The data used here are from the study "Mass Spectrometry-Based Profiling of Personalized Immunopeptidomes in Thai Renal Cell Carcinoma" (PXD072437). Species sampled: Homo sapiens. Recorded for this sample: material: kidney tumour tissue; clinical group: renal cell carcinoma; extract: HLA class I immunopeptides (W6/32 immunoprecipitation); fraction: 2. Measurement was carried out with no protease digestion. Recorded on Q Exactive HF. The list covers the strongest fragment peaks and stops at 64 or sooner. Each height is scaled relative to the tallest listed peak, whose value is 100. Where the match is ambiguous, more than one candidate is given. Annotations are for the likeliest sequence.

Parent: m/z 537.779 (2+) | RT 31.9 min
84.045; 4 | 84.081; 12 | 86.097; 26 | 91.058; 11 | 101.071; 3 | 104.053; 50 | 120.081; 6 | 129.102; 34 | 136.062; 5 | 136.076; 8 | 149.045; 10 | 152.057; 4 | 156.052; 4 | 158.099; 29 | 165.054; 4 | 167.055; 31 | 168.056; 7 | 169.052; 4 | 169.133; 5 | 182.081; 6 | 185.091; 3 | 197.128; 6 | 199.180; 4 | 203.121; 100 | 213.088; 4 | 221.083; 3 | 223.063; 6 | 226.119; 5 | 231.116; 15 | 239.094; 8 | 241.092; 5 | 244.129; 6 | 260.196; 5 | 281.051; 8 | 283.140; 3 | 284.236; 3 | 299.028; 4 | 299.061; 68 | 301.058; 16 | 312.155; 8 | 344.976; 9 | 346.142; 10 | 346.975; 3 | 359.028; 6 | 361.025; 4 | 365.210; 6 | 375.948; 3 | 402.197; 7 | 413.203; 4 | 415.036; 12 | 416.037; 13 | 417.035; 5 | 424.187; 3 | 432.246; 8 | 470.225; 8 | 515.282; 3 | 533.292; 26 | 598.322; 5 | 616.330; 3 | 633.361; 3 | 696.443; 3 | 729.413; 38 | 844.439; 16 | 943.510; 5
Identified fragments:
mz,ion
84.081,imm(K-NH3)
86.097,imm(L/I)
104.053,imm(M)
169.133,internal PV-CO
185.091,internal DP-CO
197.128,internal PV
203.121,a2
213.088,internal DP
231.116,b2
244.129,internal DK
260.196,y2
312.155,internal VDP
346.142,b3
365.210,y7^2
402.197,internal TGDK
413.203,internal DPVT
432.246,y4
470.225,internal PVTGD
515.282,y5-H2O
533.292,y5
598.322,internal PVTGDK
729.413,y7
844.439,y8
943.510,y9
Leading candidate: MVDPVTGDKL
Confidence: very strong
Explained intensity: 50%
Backbone bonds with an ion: 6 of 9
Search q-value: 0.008
Protein: Nitric oxide synthase-interacting protein (NOSIP, Q9Y314)
Residues: 259-268
Organism: Homo sapiens
Precursor neutral mass: 1073.543 Da